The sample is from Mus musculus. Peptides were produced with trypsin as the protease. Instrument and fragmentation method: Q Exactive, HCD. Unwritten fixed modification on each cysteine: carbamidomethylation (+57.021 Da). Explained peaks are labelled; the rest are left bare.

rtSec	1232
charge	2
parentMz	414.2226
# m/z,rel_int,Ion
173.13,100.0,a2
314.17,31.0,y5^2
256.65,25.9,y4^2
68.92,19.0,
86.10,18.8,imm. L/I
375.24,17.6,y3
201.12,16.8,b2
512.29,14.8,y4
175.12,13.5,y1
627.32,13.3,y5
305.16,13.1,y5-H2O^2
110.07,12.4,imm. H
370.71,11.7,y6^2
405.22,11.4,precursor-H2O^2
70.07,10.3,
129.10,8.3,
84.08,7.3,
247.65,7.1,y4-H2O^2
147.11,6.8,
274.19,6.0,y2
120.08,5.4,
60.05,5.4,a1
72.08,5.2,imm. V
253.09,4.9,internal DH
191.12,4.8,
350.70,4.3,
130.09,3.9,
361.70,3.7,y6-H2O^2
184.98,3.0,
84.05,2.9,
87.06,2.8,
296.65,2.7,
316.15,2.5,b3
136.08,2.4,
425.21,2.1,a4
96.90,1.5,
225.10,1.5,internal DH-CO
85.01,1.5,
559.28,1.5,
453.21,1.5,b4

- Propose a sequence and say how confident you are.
  SLDHTVR
Certainty: 0.99

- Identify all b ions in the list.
  b2, b3 and b4.

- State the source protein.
  WD repeat-containing protein 90 (Wdr90, Q6ZPG2), residues 781 to 787 (shared; other genes: 1).

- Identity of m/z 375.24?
  You are looking at y3 at m/z 375.24, which corresponds to the last 3 residues (TVR), charge 1+.

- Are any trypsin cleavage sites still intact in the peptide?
  No site was missed.